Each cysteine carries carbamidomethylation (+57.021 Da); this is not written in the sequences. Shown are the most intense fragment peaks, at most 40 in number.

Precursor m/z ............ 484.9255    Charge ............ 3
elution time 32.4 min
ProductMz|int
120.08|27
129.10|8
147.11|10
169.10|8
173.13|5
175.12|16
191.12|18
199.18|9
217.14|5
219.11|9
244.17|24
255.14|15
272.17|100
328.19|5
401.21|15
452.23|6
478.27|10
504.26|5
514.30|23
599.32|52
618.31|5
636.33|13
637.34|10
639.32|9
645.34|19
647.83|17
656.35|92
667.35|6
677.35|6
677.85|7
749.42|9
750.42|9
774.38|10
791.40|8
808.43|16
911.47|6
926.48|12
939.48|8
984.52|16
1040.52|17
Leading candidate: [Acetyl]-VNGRPLEMIEPR - 90%
PTMs: acetylation on the N-terminus
Molecular formula: C62H105N19O19S
Monoisotopic mass: 1451.7555 Da
Mass error: -0.6 ppm
Explained intensity: 63%
Bonds covered: 9 of 11
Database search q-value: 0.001
Neutral mass: 1451.755 Da
Stretches of unproven order: G3-R4, P5-L6
Peak annotations: y1 at 175.12, y2-NH3 at 255.14, y2 at 272.17, y3 at 401.21, b4-NH3 at 452.23, y4 at 514.30, y10++ at 599.32, y5 at 645.34, y11-NH3++ at 647.83, y11++ at 656.35, y6 at 774.38, b7-NH3 at 791.40, b7 at 808.43, a8 at 911.47, b8 at 939.48, y8 at 984.52

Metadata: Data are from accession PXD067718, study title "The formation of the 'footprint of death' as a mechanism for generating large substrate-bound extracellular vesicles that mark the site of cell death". The sample originates from Homo sapiens. Sample conditions: strain: A431; treatment: BH3-mimetic cocktail (ABT-737 plus S63845); dose: 2.5 µM ABT-737, 0.5 µM S63845. Digestion protease: trypsin. Setup: Orbitrap Eclipse, HCD.